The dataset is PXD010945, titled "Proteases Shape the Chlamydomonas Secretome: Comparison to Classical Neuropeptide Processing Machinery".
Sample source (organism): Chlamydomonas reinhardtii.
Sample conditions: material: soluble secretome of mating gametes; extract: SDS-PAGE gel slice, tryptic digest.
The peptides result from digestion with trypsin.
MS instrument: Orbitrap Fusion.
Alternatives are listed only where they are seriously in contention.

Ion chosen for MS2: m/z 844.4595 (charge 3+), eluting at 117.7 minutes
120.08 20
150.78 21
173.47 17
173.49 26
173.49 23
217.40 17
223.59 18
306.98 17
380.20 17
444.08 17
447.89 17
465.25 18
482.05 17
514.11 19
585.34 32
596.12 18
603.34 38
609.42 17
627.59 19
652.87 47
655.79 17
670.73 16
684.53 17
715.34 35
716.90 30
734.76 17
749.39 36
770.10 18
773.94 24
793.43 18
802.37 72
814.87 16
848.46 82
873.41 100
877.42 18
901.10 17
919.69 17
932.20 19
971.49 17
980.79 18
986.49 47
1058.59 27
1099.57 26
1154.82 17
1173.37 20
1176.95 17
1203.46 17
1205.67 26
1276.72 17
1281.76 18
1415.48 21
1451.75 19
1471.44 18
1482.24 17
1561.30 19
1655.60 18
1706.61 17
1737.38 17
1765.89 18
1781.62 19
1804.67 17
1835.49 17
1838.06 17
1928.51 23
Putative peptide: VVIDHNAVPIFVQLLASPNDDVR - 0.90
Mods: none | Formula: C114H183N31O34 | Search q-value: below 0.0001 | Order not fixed by the main ion series: V1-A7, P9-I10, P18-R23
Peak identities: 715.34 [y6]; 802.37 [y7 +S]; 873.41 [y8 +A]; 986.49 [y9 +L]; 1099.57 [y10 +L]; 749.39 [b7]; 848.46 [b8 +V]; 1058.59 [b10 +PI]; 1205.67 [b11 +F]; 603.34 [b11^2]; 652.87 [b12^2 +V]; 716.90 [b13^2 +Q]; 585.34 [int. PIFVQ]; 120.08 [Imm-F]